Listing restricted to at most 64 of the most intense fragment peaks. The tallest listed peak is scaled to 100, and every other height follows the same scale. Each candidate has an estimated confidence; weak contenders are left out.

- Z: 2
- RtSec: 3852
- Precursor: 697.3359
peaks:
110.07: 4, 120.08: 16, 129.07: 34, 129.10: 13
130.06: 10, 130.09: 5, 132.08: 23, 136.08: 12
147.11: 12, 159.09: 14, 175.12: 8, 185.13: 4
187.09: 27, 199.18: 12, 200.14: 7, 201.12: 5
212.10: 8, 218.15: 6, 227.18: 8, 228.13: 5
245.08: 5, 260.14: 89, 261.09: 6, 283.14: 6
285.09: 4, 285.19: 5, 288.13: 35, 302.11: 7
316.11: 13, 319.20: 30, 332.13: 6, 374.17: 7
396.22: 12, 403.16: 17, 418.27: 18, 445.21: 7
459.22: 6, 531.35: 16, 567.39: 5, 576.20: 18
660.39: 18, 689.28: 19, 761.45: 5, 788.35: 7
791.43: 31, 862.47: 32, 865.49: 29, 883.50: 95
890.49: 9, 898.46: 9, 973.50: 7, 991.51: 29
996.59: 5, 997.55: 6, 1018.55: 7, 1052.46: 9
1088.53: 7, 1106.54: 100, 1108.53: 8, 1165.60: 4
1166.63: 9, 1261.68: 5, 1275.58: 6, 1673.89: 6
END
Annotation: 1106.54 [y10], 260.14 [a2], 288.13 [b2], 862.47 [y8], 791.43 [y7], 319.20 [y3], 991.51 [y9], 418.27 [y4], 660.39 [y6], 403.16 [b3], 531.35 [y5], 159.09 [immonium W], 316.11 [int. DEA], 129.10 [y1-H2O], 147.11 [y1], 396.22 [y7++], 302.11 [int. WD], 200.14 [y2-H2O], 374.17 [int. MEL], 1088.53 [y10-H2O], 973.50 [y9-H2O], 445.21 [int. AMEL], 218.15 [y2], 1275.58 [y11-NH3], 261.09 [int. ME], 332.13 [int. EAM], 245.08 [int. DE], 201.12 [y2-NH3], 130.09 [y1-NH3]
Peptide: TWDEAMELVTAK (prob. 99%)
Modified residues: none
Formula: C61H96N14O21S
Error: -1.6 ppm
Explained intensity: 56%
Cleavages seen: 10 of 11
Residues whose order the peaks leave open: T1-W2

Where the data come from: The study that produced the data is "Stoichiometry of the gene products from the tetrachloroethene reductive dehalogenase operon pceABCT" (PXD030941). The proteins had been digested by trypsin. The spectra were recorded on Orbitrap Exploris 480.